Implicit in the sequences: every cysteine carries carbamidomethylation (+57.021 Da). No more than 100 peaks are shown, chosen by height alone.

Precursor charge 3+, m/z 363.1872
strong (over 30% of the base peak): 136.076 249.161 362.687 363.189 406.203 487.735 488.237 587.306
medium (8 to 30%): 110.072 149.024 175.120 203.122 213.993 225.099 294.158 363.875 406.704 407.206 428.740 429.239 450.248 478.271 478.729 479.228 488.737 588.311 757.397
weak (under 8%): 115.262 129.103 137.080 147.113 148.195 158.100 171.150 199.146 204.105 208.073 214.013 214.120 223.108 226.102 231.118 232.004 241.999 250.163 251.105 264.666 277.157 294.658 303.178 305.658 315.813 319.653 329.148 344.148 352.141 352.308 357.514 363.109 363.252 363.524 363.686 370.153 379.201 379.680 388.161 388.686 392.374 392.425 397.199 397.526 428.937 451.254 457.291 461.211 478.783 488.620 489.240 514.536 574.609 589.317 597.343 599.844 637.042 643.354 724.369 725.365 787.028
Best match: LYSHHFQR (prob. 99%)
Chemical formula: C50H70N16O12
Theoretical neutral mass: 1086.5359 Da
Precursor error: +3.5 ppm
Bonds covered: 7 of 7
Taxon: Homo sapiens
Peak identities: 110.072 = immonium H; 136.076 = immonium Y; 137.080 = immonium Y M+1; 175.120 = y1; 223.108 = int(YS-CO); 225.099 = int(SH); 226.102 = int(SH) M+1; 249.161 = a2; 250.163 = a2 M+1; 251.105 = int(YS); 277.157 = b2; 294.158 = y4++; 294.658 = y4++ M+1; 303.178 = y2; 319.653 = b5++; 357.514 = parent-NH3+++; 363.189 = parent+++; 363.524 = parent+++ M+1; 370.153 = int(YSH-H2O); 388.161 = int(YSH); 397.199 = y6-H2O++; 406.203 = y6++; 406.704 = y6++ M+1; 407.206 = y6++ M+2; 450.248 = y3; 451.254 = y3 M+1; 478.729 = y7-H2O++; 479.228 = y7-H2O++ M+1; 487.735 = y7++; 488.237 = y7++ M+1; 488.737 = y7++ M+2; 489.240 = y7++ M+3; 587.306 = y4; 588.311 = y4 M+1; 589.317 = y4 M+2; 724.369 = y5

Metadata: Species of origin: Homo sapiens. The fragments were produced by HCD.